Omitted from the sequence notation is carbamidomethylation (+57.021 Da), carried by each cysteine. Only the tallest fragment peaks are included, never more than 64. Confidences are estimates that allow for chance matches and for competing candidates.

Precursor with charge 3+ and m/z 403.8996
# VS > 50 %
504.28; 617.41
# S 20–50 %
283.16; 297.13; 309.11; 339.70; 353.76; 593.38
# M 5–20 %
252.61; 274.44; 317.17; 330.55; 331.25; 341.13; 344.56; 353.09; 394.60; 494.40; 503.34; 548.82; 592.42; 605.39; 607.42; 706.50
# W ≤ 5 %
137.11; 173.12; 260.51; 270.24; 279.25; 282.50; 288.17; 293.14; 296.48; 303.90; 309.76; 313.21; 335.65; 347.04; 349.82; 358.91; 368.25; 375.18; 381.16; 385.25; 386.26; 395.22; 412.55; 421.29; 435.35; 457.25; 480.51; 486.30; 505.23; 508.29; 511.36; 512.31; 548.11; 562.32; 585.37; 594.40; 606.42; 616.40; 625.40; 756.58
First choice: IK[Label:13C(6)15N(2)]DEVLYWK[Label:13C(6)15N(2)]
Confidence: near certain
Modifications: a heavy SILAC label on K2 and a heavy SILAC label on K9 | Calculated mass: 1208.6776 Da | Precursor mass error: -0.5 ppm | Share of listed intensity explained: 54% | From protein: Uncharacterized protein (NWMN_1820, A0A0H3KHI4) | Residues: 52-60 | Organism: Staphylococcus aureus | Precursor neutral mass: 1208.677 Da
Peak annotations: 252.61 (y3 2+) | 297.13 (b5 2+) | 309.11 (y4 2+) | 341.13 (y2) | 353.76 (b6 2+) | 358.91 (y5 2+) | 494.40 (b4) | 504.28 (y3) | 505.23 (y3 isotope) | 548.82 (y8 2+) | 593.38 (b5) | 594.40 (b5 isotope) | 617.41 (y4) | 706.50 (b6)

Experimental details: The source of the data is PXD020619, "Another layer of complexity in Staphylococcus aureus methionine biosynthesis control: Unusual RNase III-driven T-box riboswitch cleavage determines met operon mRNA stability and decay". Sample source (organism): Staphylococcus aureus subsp. aureus str. Newman. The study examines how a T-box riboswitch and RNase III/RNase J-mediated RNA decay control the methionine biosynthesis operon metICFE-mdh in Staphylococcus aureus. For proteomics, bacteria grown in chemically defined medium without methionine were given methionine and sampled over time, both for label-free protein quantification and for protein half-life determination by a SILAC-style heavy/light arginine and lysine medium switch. Cleavage enzyme: trypsin. Dissociation method: CID. MS2 resolution: low (0.5 m/z tolerance).